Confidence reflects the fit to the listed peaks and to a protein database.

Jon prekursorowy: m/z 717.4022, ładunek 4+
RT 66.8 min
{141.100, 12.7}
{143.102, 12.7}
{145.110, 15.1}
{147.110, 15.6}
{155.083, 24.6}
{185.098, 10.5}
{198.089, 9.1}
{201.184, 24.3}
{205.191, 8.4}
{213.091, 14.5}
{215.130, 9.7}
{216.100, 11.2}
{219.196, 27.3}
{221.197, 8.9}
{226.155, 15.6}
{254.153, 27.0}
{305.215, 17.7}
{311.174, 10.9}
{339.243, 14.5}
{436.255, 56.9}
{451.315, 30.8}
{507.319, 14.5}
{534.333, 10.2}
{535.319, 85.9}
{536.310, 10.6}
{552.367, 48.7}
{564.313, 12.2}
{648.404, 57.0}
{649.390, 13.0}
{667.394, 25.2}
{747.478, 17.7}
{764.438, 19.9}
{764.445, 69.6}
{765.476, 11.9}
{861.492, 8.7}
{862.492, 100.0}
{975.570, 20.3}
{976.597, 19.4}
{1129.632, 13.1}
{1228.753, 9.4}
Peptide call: (itraq8)-MVLVDLPGVINTVTSGMAPDTK(itraq8), 0.90
Mods: an iTRAQ 8-plex tag on the N-terminus and an iTRAQ 8-plex tag on K22 | Theoretical neutral mass: 2865.5805 Da | Mass error: -0.3 ppm | Bond coverage: 10 of 21 | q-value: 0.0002 | From protein: Dynamin-like GTPase OPA1, mitochondrial (OPA1, O60313) | Protein positions: 394-415 | Species: Homo sapiens | Order taken from the database: P7-A18
Fragment matches:
- 155.083: internal PG
- 198.089: internal NT-H2O
- 216.100: internal NT
- 305.215: whole tag
- 436.255: b1+
- 451.315: y1+
- 507.319: a2+
- 535.319: b2+
- 552.367: y2+
- 648.404: b3+
- 649.390: y3-H2O+
- 667.394: y3+
- 747.478: b4+
- 764.445: y4+
- 862.492: b5+
- 975.570: b6+

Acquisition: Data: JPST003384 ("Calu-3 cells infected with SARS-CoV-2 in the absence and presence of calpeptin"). The biological source of the sample is Homo sapiens. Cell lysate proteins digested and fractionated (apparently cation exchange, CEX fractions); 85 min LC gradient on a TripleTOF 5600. Recorded for this sample: strain: Calu-3; material: cells. Cleavage enzyme: trypsin. Instrument for these spectra: TripleTOF 5600.